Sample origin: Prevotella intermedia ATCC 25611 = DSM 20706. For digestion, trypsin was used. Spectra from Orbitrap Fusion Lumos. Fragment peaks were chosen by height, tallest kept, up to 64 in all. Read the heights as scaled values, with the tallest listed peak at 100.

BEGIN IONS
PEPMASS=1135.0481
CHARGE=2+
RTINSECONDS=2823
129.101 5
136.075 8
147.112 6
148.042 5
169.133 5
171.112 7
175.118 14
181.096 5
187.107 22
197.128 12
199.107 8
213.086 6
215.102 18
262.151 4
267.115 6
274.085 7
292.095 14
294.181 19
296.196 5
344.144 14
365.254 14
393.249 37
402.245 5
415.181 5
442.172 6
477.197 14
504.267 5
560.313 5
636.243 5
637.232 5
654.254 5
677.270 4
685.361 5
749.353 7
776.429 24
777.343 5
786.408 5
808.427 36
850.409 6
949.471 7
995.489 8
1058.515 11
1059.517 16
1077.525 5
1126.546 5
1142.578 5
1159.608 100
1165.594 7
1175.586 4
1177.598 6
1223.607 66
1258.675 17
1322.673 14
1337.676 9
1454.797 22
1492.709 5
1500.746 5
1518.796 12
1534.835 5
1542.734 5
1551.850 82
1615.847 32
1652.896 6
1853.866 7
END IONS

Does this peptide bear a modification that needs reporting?
Yes. Mods: oxidation on M3 and oxidation on M16.

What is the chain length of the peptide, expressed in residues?
It has 20 residues.

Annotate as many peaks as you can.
{"175.12": "y1", "402.25": "y3", "749.35": "y6", "850.41": "y7", "1126.55": "y9", "1223.61": "y10", "1322.67": "y11", "1518.80": "y13", "1615.85": "y14", "808.43": "y14²⁺", "292.10": "b3", "654.25": "b6", "685.36": "y6-CH4SO", "786.41": "y7-CH4SO", "949.47": "y8-CH4SO", "1159.61": "y10-CH4SO", "1258.68": "y11-CH4SO", "1454.80": "y13-CH4SO", "1551.85": "y14-CH4SO", "776.43": "y14-CH4SO²⁺", "1652.90": "y15-CH4SO", "274.09": "b3-H2O", "636.24": "b6-H2O", "637.23": "b6-NH3", "294.18": "internal PPV", "296.20": "internal PVV", "393.25": "internal PPVV", "136.08": "immonium Y"}

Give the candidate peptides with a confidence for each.
#1 GSM[+15.9949]FNTPPVVPIYTAM[+15.9949]ENLR - 99%

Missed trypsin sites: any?
It has none.

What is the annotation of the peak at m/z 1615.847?
m/z 1615.847 = y14; the last 14 residues (PPVVPIYTAMENLR), charge 1+.

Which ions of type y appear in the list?
y1, y3, y6, y7, y9, y10, y11, y13 and y14.

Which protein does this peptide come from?
Phosphoserine aminotransferase (serC, A0A2D3L5L3), residues 227 to 246.